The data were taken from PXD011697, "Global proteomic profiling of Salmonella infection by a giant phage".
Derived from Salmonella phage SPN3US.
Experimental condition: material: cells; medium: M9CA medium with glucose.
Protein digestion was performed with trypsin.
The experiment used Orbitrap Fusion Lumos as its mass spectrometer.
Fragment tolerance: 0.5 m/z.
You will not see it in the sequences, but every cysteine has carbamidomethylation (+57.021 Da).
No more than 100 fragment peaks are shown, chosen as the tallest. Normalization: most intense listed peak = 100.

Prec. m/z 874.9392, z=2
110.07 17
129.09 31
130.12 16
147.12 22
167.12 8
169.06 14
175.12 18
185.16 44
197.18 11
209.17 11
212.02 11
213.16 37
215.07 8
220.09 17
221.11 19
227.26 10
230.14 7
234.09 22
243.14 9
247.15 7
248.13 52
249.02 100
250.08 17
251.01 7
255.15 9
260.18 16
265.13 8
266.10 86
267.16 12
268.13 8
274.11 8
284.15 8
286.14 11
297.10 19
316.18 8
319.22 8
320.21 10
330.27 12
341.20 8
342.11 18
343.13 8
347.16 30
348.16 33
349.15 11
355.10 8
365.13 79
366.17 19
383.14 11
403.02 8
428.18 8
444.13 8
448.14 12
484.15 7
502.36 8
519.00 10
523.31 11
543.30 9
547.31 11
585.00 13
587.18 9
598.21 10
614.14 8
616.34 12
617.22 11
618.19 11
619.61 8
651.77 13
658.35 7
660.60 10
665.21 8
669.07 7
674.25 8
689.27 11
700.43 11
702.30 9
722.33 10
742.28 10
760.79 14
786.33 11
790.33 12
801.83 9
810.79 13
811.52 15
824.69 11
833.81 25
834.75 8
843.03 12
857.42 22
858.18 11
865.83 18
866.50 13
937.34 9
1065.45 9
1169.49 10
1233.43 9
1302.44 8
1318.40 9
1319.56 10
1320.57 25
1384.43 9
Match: VLESSPAQM[Oxidation]TAAVDVSK, 98%
PTMs: oxidation on M9; Theoretical neutral mass: 1747.8662 Da; Share of listed intensity explained: 19%; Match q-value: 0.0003; Observed mass: 1747.864 Da; Stretches of unproven order: V1-L2, P6-A7, D14-V15
Peak labels: 129.09 is y1-H2O; 147.12 is y1; 185.16 is a2; 213.16 is b2; 234.09 is y2; 316.18 is y3-NH3; 342.11 is b3; 448.14 is y4; 547.31 is y5; 689.27 is y7; 790.33 is y8; 865.83 is precursor-H2O++; 937.34 is y9; 1065.45 is y10; 1233.43 is y12; 1320.57 is y13